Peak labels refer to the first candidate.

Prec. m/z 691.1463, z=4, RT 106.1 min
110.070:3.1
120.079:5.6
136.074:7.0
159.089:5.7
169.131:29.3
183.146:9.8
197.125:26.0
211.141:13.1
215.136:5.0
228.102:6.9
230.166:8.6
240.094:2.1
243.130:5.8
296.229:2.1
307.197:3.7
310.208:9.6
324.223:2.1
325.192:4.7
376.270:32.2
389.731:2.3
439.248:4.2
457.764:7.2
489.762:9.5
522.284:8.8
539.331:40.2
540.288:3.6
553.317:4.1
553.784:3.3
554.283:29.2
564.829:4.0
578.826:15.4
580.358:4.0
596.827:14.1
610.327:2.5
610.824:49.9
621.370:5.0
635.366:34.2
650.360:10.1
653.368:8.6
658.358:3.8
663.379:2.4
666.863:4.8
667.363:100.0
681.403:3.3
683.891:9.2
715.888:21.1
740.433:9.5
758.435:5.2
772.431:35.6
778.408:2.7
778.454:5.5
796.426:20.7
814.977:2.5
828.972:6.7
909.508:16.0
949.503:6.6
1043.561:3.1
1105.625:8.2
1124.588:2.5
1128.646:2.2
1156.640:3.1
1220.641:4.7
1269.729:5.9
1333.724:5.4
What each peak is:
mz,ion
136.07,immonium Y
169.13,int. PV-CO
183.15,int. LP-CO
197.13,int. PV
211.14,int. LP
215.14,int. EL-CO
230.17,tag ion
243.13,int. EL
310.21,int. IPV
324.22,int. LLP
376.27,y1
439.25,int. PVLE
489.76,b4 2+
539.33,y2
553.32,y7 2+
554.28,b5 2+
610.82,b6 2+
650.36,y3-NH3
658.36,b7-H2O 2+
667.36,b7 2+
715.89,b8 2+
772.43,b9 2+
796.43,y4
828.97,b10 2+
909.51,y5
1043.56,b5-CH4SO
1105.63,y7
1156.64,b6-CH4SO
1220.64,b6
1269.73,b7-CH4SO
1333.72,b7
Putative peptide: (+229.16)-EK(+229.16)M(+15.99)DELLPLIPVLEQYK(+229.16)
Certainty: 0.99
Formula: C119[13C]12H216N23[15N]3O35S; Theoretical neutral mass: 2760.5956 Da; Precursor mass error: -14.3 ppm; Matched intensity: 72%; Cleavages seen: 11 of 16; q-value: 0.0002

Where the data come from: Biological source: Mus musculus. Sample details: run type: fraction series; material: striatum; mixed conditions: vehicle + L-dopa and sitagliptin + L-dopa; fraction: fraction 09. The protease here was trypsin. Spectra from Orbitrap Exploris 240, fragmentation method HCD.